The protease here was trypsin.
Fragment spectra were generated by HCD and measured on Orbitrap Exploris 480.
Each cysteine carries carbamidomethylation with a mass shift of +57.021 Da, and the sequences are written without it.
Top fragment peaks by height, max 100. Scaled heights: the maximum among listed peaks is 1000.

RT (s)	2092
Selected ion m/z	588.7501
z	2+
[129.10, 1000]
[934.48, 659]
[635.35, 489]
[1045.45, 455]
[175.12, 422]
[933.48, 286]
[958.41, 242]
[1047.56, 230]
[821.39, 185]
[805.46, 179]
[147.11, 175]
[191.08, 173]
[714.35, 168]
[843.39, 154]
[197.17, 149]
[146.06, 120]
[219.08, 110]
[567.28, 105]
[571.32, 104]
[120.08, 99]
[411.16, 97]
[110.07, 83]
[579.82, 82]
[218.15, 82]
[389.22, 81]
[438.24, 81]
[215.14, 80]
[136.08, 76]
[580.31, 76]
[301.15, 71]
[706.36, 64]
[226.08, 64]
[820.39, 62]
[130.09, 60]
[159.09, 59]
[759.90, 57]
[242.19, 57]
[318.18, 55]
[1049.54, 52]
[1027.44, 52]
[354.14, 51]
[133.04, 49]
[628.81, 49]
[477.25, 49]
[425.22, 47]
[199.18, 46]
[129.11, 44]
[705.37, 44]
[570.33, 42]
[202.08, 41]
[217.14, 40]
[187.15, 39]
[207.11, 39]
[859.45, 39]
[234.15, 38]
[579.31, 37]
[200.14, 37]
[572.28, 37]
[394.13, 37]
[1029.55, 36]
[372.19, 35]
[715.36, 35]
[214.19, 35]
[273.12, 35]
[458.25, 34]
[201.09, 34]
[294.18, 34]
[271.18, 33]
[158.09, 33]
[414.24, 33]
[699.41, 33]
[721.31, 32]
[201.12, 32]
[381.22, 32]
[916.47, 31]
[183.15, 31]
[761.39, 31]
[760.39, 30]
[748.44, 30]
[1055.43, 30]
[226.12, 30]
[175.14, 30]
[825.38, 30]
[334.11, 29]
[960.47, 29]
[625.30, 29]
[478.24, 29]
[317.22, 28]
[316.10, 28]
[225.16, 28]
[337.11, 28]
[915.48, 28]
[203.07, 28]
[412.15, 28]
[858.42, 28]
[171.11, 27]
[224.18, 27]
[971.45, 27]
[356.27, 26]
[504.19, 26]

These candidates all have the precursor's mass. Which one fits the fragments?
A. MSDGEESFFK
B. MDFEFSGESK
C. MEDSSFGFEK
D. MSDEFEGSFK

The answer is D.

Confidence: 99%
Peak identities: immonium F (120.08), y1-H2O (129.10), y1-NH3 (130.09), y1 (147.11), a2 (191.08), b2 (219.08), y2 (294.18), b3-H2O (316.10), b3 (334.11), y3 (381.22), y4 (438.24), y5 (567.28), y6 (714.35), y7-H2O (825.38), y7 (843.39), y8 (958.41), y9-H2O (1027.44), y9 (1045.45)